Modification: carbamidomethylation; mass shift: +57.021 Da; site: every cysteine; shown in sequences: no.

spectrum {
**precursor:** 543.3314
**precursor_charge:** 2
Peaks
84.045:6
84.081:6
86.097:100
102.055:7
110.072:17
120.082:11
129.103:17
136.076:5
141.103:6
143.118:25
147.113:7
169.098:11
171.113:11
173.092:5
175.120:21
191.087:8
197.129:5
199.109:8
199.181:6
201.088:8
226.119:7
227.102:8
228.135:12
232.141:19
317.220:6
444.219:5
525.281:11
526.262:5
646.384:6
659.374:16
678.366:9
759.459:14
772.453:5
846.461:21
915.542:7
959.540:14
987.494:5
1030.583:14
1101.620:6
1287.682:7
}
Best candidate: GLGVLDLTVAK
Assignment confidence: 0.99
Competing matches: n/a
Mods: none
Chemical formula: C49H88N12O15
Theoretical neutral mass: 1084.6492 Da
Matched intensity: 43%
Cleavages seen: 6 of 10
Protein's organism: Streptomyces rimosus
Peptide ends: one end was not made by the enzyme
Peak labels:
ion	m/z
y(1)	147.113
y(3)	317.220
y(6)	646.384
y(7)	759.459
y(9)	915.542
b(2)	171.113
b(3)	228.135
y(1)-H2O	129.103
a(2)	143.118
immonium K-NH3	84.081
immonium L/I	86.097

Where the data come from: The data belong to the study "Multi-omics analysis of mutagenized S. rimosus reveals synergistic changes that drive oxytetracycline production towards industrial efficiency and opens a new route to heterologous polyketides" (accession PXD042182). Source organism: Streptomyces rimosus subsp. rimosus. Digestion was done with trypsin. Acquisition instrument: Q Exactive HF. Multiply charged fragments may be listed at their singly charged m/z, since the data were charge-deconvoluted.